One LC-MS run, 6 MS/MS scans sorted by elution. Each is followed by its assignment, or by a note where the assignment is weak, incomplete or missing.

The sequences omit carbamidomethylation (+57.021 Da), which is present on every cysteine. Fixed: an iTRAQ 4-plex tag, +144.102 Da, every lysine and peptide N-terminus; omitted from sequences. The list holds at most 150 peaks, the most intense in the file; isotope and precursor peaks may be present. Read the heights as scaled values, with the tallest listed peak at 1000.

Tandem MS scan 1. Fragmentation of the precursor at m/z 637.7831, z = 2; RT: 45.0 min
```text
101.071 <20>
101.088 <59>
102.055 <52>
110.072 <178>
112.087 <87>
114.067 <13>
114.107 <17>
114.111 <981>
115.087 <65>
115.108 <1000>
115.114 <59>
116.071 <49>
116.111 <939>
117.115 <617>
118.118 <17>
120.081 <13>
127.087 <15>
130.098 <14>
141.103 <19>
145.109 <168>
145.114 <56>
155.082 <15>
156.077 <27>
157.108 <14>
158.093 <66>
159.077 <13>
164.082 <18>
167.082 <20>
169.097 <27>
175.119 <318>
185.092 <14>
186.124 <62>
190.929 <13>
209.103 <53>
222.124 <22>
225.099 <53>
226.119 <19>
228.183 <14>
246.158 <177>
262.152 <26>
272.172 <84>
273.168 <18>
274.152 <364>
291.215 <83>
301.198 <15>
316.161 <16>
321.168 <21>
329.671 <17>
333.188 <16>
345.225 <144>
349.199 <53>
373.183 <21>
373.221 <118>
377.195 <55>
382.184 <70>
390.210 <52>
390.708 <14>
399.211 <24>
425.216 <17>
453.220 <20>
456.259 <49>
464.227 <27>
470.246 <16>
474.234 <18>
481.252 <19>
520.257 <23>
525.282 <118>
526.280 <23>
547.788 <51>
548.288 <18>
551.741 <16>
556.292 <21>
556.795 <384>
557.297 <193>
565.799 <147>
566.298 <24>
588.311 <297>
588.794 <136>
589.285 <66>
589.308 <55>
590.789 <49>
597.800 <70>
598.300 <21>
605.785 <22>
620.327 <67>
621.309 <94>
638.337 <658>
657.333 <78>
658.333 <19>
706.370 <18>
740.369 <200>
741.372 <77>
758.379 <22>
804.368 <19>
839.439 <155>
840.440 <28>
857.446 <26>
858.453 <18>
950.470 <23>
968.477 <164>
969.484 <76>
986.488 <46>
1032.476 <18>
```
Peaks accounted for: 102.055 imm. E; 112.087 imm. R-NH3; 114.107 reporter ion; 114.111 reporter ion; 115.108 reporter ion; 115.114 reporter ion; 116.111 reporter ion; 117.115 reporter ion; 118.118 reporter ion iso1; 145.109 whole tag; 157.108 y1-H2O; 158.093 y1-NH3; 175.119 y1; 246.158 y2; 274.152 b1; 316.161 y3-NH3; 333.188 y3; 345.225 a2; 373.183 y4-NH3; 373.221 b2; 390.210 y4; 456.259 b3-CH4SO; 474.234 y5-NH3; 520.257 b3; 588.311 y6; 588.794 parent-H3PO4^2+; 605.785 parent-CH4SO^2+; 657.333 y7-H3PO4; 658.333 y7-H3PO4 iso1; 804.368 y8-H3PO4
ID: EVM[+15.9949]S[+79.9663]PTGSAR, probability 0.99

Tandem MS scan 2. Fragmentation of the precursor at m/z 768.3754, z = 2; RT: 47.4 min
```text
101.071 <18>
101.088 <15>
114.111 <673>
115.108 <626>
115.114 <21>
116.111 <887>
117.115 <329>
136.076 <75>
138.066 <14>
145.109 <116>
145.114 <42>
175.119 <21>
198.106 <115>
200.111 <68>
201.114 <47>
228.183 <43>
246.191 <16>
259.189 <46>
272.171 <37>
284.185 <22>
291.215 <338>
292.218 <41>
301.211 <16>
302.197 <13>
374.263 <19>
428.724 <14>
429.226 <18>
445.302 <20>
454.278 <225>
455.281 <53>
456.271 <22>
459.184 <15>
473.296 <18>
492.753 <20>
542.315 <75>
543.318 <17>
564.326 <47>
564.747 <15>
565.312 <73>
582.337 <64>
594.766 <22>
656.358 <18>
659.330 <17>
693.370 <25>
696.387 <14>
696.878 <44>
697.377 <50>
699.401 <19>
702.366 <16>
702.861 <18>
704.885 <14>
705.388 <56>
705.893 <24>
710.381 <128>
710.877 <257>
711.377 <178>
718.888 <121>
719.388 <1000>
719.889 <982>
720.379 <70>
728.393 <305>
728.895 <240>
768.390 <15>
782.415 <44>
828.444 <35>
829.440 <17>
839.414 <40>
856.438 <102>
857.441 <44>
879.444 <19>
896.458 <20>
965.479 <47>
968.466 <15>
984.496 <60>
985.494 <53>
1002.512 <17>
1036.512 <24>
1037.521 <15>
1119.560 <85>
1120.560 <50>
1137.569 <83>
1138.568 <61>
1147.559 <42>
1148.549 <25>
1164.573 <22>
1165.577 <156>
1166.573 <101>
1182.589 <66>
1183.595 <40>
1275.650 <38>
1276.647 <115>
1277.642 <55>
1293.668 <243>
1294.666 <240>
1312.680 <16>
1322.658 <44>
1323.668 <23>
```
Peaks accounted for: 101.071 imm. Q; 114.111 reporter ion; 115.108 reporter ion; 115.114 reporter ion; 116.111 reporter ion; 117.115 reporter ion; 136.076 imm. Y; 145.109 whole tag; 291.215 y1; 292.218 y1 iso1; 301.211 b1; 374.263 a2; 428.724 b7-H3PO4^2+; 445.302 a3; 454.278 y2; 455.281 y2 iso1; 456.271 b3-NH3; 473.296 b3; 492.753 b8-H3PO4^2+; 542.315 b4-H3PO4; 543.318 b4-H3PO4 iso1; 564.326 y3-H2O; 565.312 y3-NH3; 582.337 y3; 656.358 b5-H3PO4; 693.370 y4-H2O; 719.388 parent-H3PO4^2+; 719.889 parent-H3PO4^2+ iso1; 782.415 y5; 856.438 b7-H3PO4; 857.441 b7-H3PO4 iso1; 896.458 y6; 965.479 y7-H3PO4; 984.496 b8-H3PO4; 985.494 b8-H3PO4 iso1; 1036.512 y8-H3PO4; 1037.521 y8-H3PO4 iso1; 1137.569 y9-H3PO4; 1138.568 y9-H3PO4 iso1; 1147.559 b9-H3PO4
ID: RTAS[+79.9663]NAEQYK, probability 0.99

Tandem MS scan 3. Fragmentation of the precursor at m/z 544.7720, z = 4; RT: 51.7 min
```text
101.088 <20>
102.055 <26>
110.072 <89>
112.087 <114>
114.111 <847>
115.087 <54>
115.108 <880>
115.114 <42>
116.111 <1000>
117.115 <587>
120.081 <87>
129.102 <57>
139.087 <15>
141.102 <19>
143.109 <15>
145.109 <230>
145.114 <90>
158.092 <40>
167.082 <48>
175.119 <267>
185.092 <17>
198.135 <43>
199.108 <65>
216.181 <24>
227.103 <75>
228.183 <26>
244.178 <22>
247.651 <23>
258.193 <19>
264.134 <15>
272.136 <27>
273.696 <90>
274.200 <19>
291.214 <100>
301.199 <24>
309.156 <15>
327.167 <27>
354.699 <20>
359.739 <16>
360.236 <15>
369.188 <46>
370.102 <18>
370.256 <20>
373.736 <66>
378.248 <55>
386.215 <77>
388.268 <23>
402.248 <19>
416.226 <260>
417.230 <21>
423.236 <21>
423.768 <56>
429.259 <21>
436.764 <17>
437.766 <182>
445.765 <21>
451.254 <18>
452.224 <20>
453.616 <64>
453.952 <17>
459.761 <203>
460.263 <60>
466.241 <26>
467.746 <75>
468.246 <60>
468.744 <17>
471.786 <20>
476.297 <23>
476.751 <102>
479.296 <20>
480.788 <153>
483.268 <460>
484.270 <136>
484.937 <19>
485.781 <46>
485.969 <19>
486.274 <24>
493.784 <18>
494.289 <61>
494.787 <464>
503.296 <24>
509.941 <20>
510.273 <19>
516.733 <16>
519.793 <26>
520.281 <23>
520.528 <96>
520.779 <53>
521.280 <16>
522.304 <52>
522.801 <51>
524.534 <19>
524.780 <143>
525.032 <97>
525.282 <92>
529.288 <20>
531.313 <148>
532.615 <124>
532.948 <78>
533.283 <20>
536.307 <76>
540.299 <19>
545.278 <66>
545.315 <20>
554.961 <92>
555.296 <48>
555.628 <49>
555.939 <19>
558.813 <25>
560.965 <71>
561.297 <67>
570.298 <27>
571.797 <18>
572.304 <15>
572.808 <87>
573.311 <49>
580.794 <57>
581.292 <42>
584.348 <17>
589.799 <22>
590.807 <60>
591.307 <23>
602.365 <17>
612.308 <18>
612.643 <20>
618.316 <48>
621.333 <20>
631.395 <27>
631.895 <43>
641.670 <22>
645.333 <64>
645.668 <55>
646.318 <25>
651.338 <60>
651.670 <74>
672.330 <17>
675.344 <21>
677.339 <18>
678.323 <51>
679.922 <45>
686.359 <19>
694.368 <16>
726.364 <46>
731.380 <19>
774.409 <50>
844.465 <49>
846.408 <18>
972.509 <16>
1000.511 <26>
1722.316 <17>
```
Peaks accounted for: 102.055 imm. E; 112.087 imm. R-NH3; 114.111 reporter ion; 115.108 reporter ion; 115.114 reporter ion; 116.111 reporter ion; 117.115 reporter ion; 145.109 whole tag; 158.092 y1-NH3; 175.119 y1; 216.181 a1; 244.178 b1; 272.136 y2-NH3; 301.199 b2; 309.156 PPN internal; 354.699 y6-H3PO4^2+; 369.188 y3-NH3; 386.215 y3; 416.226 b3; 417.230 b3 iso1; 459.761 b6^2+; 460.263 b6^2+ iso1; 466.241 y4-NH3; 467.746 y8-H3PO4^2+; 468.246 y8-H3PO4^2+ iso1; 468.744 y8-H3PO4^2+ iso2; 483.268 y4; 484.270 y4 iso1; 503.296 TEK internal; 516.733 y8^2+; 520.281 parent-H3PO4^4+; 572.808 b8^2+; 573.311 b8^2+ iso1; 580.794 y10-H3PO4^2+; 581.292 y10-H3PO4^2+ iso1; 621.333 b9^2+; 646.318 b5; 677.339 b10-NH3^2+
ID: VGDTEKPEPERS[+79.9663]PPNR, probability 0.99

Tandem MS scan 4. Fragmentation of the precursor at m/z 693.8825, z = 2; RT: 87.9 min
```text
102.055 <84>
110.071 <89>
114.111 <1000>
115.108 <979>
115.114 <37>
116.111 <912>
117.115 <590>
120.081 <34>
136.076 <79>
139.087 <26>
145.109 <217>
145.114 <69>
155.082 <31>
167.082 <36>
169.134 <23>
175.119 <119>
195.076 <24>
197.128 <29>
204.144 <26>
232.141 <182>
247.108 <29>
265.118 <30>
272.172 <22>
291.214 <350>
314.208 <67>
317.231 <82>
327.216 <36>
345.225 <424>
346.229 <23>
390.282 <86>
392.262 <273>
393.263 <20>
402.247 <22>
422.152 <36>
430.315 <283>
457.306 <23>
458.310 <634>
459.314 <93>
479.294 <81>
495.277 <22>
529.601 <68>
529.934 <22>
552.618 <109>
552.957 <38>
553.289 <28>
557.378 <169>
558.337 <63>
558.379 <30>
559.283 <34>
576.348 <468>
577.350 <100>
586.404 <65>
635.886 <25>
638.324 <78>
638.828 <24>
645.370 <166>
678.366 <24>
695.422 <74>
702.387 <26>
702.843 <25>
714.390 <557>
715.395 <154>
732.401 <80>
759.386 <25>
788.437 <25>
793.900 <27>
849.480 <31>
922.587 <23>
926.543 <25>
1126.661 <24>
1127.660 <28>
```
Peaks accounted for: 114.111 reporter ion; 115.108 reporter ion; 115.114 reporter ion; 116.111 reporter ion; 117.115 reporter ion; 145.109 whole tag; 204.144 a1; 232.141 b1; 291.214 y1; 317.231 a2; 327.216 b2-H2O; 345.225 b2; 346.229 b2 iso1; 392.262 y2; 393.263 y2 iso1; 430.315 a3; 458.310 b3; 459.314 b3 iso1; 479.294 y3; 557.378 b4; 558.337 y4-H2O; 558.379 b4 iso1; 576.348 y4; 577.350 y4 iso1; 645.370 y5-H3PO4; 732.401 y6-H3PO4
ID: SLLVSS[+79.9663]PSTK, probability 0.85

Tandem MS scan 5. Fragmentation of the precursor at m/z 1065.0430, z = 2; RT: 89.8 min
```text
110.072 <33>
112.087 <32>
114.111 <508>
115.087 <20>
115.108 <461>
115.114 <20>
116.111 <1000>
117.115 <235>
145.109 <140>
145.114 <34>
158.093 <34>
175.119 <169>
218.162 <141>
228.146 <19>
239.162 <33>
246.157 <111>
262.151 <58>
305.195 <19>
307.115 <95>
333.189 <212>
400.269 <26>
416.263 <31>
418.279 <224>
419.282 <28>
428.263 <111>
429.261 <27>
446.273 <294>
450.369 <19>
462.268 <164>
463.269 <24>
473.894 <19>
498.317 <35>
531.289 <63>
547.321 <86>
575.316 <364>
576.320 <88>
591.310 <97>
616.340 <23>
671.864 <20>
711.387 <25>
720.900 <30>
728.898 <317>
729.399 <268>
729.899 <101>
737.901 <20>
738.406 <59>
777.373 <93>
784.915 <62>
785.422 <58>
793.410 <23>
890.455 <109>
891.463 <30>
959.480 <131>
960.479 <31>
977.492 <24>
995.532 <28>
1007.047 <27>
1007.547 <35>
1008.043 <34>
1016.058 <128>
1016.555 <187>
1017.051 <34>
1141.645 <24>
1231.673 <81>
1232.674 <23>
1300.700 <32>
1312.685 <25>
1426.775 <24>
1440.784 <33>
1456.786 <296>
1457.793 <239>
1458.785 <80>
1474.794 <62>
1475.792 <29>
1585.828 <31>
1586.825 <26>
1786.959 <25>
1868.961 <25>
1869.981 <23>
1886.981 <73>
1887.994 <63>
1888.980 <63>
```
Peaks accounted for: 112.087 imm. R-NH3; 114.111 reporter ion; 115.108 reporter ion; 115.114 reporter ion; 116.111 reporter ion; 117.115 reporter ion; 145.109 whole tag; 158.093 y1-NH3; 175.119 y1; 218.162 a1; 246.157 b1; 262.151 y2; 305.195 a2; 333.189 b2; 418.279 a3; 419.282 a3 iso1; 428.263 b3-H2O; 446.273 b3; 462.268 y4; 463.269 y4 iso1; 498.317 PQK internal; 547.321 a4; 575.316 b4; 576.320 b4 iso1; 591.310 y5; 616.340 y10-H3PO4^2+; 720.900 b11-H3PO4^2+; 728.898 y12-H3PO4^2+; 729.399 y12-H3PO4^2+ iso1; 729.899 y12-H3PO4^2+ iso2; 777.373 y7; 890.455 y8; 891.463 y8 iso1; 959.480 y9-H3PO4; 960.479 y9-H3PO4 iso1; 1016.058 parent-H3PO4^2+; 1016.555 parent-H3PO4^2+ iso1; 1017.051 parent-H3PO4^2+ iso2; 1141.645 b8-H3PO4; 1231.673 y10-H3PO4; 1232.674 y10-H3PO4 iso1; 1440.784 b11-H3PO4; 1456.786 y12-H3PO4; 1457.793 y12-H3PO4 iso1; 1458.785 y12-H3PO4 iso2; 1585.828 y13-H3PO4; 1586.825 y13-H3PO4 iso1
ID: TSLEPQKS[+79.9663]LGEESLSR, probability 0.99

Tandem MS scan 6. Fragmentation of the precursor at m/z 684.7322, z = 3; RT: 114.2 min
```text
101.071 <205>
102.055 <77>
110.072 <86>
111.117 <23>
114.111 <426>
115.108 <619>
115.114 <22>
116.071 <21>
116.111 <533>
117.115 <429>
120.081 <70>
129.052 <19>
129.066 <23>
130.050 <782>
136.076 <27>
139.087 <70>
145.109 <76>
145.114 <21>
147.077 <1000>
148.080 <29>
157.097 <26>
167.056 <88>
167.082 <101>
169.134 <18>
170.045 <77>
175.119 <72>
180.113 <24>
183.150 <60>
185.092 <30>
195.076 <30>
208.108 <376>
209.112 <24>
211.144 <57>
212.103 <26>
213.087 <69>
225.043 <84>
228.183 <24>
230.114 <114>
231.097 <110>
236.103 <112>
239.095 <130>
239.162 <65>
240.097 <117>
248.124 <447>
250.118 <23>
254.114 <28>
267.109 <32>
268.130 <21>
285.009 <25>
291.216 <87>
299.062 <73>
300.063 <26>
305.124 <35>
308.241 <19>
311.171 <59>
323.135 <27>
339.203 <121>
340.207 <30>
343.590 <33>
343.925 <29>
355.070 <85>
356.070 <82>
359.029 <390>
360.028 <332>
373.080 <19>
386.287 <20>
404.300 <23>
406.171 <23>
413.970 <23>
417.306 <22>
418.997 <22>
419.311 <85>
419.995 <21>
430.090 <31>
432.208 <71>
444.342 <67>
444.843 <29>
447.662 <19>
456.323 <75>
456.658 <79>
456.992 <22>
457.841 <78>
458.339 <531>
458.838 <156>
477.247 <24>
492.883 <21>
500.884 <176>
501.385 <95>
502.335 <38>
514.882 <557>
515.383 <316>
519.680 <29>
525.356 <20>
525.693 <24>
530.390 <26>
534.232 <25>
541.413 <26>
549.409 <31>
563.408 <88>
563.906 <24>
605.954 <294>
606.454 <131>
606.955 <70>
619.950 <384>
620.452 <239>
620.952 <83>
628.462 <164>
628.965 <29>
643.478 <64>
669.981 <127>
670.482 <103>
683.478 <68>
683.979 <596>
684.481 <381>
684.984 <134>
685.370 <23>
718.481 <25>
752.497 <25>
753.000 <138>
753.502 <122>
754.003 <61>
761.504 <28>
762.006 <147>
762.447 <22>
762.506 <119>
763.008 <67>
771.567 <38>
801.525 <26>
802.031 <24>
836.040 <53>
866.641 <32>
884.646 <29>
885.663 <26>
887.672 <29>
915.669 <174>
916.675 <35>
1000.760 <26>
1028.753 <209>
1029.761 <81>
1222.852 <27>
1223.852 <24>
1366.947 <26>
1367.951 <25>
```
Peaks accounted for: 101.071 imm. Q; 114.111 reporter ion; 115.108 reporter ion; 115.114 reporter ion; 116.111 reporter ion; 117.115 reporter ion; 129.066 y1-H2O; 130.050 y1-NH3; 145.109 whole tag; 147.077 y1; 148.080 y1 iso1; 157.097 PS-CO internal; 167.082 PS-H2O internal; 183.150 LP-CO internal; 185.092 PS internal; 211.144 LP internal; 230.114 y2-H2O; 231.097 y2-NH3; 248.124 y2; 339.203 PLQ internal; 340.207 PLQ internal iso1; 386.287 LK internal; 417.306 b1; 432.208 y4; 458.339 b4^2+; 458.838 b4^2+ iso1; 514.882 b5^2+; 515.383 b5^2+ iso1; 530.390 b2; 563.408 b6^2+; 563.906 b6^2+ iso1; 619.950 b7^2+; 620.452 b7^2+ iso1; 620.952 b7^2+ iso2; 643.478 b3; 762.006 b10-H3PO4^2+; 762.506 b10-H3PO4^2+ iso1; 763.008 b10-H3PO4^2+ iso2; 887.672 a4; 915.669 b4; 916.675 b4 iso1; 1000.760 a5; 1028.753 b5; 1029.761 b5 iso1; 1366.947 b8; 1367.951 b8 iso1
ID: KLLKLPLQSS[+79.9663]PSTQ, probability 0.55 / KLLKLPLQS[+79.9663]SPSTQ, probability 0.45
The site of the modification is ambiguous.

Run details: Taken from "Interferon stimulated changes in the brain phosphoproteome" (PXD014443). The sample was prepared from Mus musculus. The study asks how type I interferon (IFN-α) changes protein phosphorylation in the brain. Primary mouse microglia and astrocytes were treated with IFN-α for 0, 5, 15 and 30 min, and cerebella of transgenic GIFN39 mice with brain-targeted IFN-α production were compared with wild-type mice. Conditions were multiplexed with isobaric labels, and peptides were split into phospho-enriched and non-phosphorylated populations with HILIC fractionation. Sample conditions: material: primary astrocytes; extract: singly phosphorylated peptides; fraction: 2. Digestion of the proteins employed trypsin. MS used: Q Exactive.